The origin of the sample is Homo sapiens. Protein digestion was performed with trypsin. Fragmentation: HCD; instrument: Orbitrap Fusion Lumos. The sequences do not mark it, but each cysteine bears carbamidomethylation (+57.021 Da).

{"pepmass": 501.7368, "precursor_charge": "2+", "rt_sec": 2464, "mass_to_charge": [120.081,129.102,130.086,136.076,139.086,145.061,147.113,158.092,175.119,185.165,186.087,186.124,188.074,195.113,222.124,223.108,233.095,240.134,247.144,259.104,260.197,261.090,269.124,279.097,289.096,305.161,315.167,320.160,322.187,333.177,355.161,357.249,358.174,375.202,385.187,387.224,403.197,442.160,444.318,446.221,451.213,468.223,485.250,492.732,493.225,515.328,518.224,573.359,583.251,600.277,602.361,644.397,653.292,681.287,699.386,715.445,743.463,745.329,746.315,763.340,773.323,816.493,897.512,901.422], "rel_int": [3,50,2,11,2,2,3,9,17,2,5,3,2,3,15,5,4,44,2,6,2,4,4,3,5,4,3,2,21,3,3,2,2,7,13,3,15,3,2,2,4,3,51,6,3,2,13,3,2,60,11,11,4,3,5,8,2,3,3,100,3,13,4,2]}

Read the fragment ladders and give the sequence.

The precursor at m/z 501.7368 with charge 2+ has a neutral mass of 1001.459 Da.

y series, reading in from the C-terminus, initial value water plus a proton (19.018):
y1 175.119: +156.101 = R
y2 322.187: +147.068 = F
y3 485.250: +163.063 = Y
y4 600.277: +115.027 = D
y5 763.340: +163.063 = Y
From the end of the y ladder to the whole peptide (MH+): 239.13 = an open gap

b series, read from the N-terminus, starting from a proton (1.007):
b(n) 240.134: +239.127 = an open gap
b(n) 403.197: +163.063 = Y
b(n) 518.224: +115.027 = D
b(n) 681.287: +163.063 = Y
(MH+ - H2O) less the final b ion: 303.17 = a gap that may be F + R (this step gives no order)

Sequence with mass gaps: (239.127 Da)YDYFR.

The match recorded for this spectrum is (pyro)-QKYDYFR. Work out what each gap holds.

(pyro)-QK weighs 239.127, for the gap of 239.127.
Peptide mass: 1001.461 Da (calculated).

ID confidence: 99%
Identified fragments:
* 120.081 = immonium F
* 136.076 = immonium Y
* 158.092 = y1-NH3+
* 175.119 = y1+
* 222.124 = b2-H2O+
* 223.108 = b2-NH3+
* 240.134 = b2+
* 279.097 = int. YD
* 305.161 = y2-NH3+
* 322.187 = y2+
* 375.202 = a3+
* 385.187 = b3-H2O+
* 403.197 = b3+
* 442.160 = int. YDY
* 446.221 = y6++
* 468.223 = y3-NH3+
* 485.250 = y3+
* 492.732 = precursor-H2O++
* 493.225 = precursor-NH3++
* 518.224 = b4+
* 583.251 = y4-NH3+
* 600.277 = y4+
* 653.292 = a5+
* 681.287 = b5+
* 745.329 = y5-H2O+
* 746.315 = y5-NH3+
* 763.340 = y5+